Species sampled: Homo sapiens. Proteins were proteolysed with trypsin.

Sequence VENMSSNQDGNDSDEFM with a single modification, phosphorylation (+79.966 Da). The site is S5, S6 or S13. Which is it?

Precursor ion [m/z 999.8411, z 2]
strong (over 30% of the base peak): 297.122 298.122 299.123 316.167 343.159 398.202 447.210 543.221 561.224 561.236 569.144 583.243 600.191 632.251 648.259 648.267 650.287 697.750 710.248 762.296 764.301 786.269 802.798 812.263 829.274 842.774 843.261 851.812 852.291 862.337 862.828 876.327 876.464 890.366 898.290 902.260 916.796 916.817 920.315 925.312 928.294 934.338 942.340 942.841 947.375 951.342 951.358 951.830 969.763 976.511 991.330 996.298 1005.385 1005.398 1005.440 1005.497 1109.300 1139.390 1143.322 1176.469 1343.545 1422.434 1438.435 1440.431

The modification is assigned to S13: VENMSSNQDGNDS[+79.9663]DEFM. The modification must be on S13, not on S6, to fit b6 at 648.267, b8 at 890.366 and b9 at 1005.398. Supporting ion data: b5 at 561.236, b8 at 890.366 and b9 at 1005.398. Fit: S13, not S5.

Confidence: 0.99
Fragment matches: 297.122 = y2 | 343.159 = b3 | 543.221 = b5-H2O | 561.236 = b5 | 648.267 = b6 | 762.296 = b7 | 890.366 = b8 | 991.330 = precursor-NH3++ | 1005.398 = b9 | 1109.300 = y9 | 1139.390 = y10-H3PO4 | 1176.469 = b11 | 1438.435 = y12